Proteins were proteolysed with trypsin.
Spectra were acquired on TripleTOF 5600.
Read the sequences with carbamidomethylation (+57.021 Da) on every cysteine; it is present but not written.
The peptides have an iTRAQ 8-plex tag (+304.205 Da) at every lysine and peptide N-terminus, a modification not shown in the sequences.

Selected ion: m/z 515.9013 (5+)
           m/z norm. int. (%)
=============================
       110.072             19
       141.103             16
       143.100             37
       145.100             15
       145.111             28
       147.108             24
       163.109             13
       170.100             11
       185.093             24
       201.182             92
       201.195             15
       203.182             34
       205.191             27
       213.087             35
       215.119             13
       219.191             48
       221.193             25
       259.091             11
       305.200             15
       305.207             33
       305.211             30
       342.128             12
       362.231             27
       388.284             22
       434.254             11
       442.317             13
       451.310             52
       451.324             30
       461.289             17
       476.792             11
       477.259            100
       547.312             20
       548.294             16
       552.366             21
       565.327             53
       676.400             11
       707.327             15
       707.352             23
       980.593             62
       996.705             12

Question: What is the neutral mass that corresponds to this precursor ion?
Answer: Multiplying (m/z − 1.00728) by 5 gives a neutral mass of 2574.470 Da.

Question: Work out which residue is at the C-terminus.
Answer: Lysine, written K.

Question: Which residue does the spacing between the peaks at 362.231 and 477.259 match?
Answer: They sit 115.028 apart, and that matches aspartate (D) (residue mass 115.027).

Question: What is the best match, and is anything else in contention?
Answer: GDAKPDEEELKK (confidence 0.99)

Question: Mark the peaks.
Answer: 305.21 -> tag ion; 342.13 -> int. PDE; 362.23 -> b1; 442.32 -> y2²⁺; 451.32 -> y1; 477.26 -> b2; 548.29 -> b3; 980.59 -> b4; 996.71 -> y3

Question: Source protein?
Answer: Bet v I/Major latex protein domain-containing protein (Ahy_B01g055598, A0A445AWT1), residues 123 to 134 (other genes whose proteins hold it: 2).

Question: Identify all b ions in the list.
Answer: b1, b2, b3 and b4.

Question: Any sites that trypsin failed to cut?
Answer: The enzyme failed to cut after K11, giving a count of 1.

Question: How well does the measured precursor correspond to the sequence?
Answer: With a calculated m/z of 515.9061, the error comes to -9.2 ppm.